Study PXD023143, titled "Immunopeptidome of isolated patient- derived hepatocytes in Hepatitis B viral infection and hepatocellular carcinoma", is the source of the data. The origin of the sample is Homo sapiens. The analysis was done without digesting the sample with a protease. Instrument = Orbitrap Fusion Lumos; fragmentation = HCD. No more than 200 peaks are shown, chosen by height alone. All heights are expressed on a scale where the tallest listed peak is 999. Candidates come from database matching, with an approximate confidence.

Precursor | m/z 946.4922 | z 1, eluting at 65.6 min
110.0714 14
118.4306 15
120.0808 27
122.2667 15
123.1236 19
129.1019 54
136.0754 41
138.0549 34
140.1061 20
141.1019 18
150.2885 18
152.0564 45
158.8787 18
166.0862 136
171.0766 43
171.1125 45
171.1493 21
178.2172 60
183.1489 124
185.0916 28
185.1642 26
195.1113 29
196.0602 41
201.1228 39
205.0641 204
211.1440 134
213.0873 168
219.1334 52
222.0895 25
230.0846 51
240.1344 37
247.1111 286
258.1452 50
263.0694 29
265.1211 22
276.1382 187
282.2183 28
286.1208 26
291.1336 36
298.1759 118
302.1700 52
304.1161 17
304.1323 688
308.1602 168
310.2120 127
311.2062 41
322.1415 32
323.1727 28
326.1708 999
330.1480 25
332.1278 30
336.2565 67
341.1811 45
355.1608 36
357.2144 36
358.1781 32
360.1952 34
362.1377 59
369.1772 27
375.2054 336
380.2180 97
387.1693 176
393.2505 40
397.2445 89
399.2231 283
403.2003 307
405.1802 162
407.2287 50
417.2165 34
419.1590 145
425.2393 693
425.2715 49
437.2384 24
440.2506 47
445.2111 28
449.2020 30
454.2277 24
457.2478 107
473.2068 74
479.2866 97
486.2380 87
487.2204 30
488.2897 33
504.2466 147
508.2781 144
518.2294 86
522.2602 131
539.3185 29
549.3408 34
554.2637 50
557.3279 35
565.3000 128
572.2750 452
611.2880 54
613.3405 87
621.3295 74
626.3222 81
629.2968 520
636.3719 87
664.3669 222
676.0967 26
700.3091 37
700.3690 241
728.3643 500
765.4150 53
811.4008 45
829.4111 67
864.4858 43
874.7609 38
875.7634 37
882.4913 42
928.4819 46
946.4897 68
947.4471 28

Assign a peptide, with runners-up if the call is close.
DPIVM(+15.99)GVTV, 99%

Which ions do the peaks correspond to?
y2: 219.1334
y5: 522.2602
y6: 621.3295
b2: 213.0873
b3: 326.1708
b4: 425.2393
b5: 572.2750
b6: 629.2968
b7: 728.3643
b8: 829.4111
y2-H2O: 201.1228
y4-H2O: 357.2144
y5-H2O: 504.2466
y6-CH4SO: 557.3279
b4-H2O: 407.2287
b5-CH4SO: 508.2781
b5-H2O: 554.2637
b6-CH4SO: 565.3000
b6-H2O: 611.2880
b7-CH4SO: 664.3669
b8-CH4SO: 765.4150
b8-H2O: 811.4008
a2: 185.0916
a3: 298.1759
a4: 397.2445
a7: 700.3690
parent-CH4SO: 882.4913
parent-H2O: 928.4819
parent: 946.4897
int(GVT-H2O): 240.1344
int(GVT): 258.1452
int(VM(+15.99)G): 304.1323
int(PIV): 310.2120
int(IVM(+15.99)): 360.1952
int(VM(+15.99)GV): 403.2003
int(M(+15.99)GVT): 405.1802
int(IVM(+15.99)G): 417.2165
int(PIVM(+15.99)): 457.2478
int(PIVM(+15.99)GV): 613.3405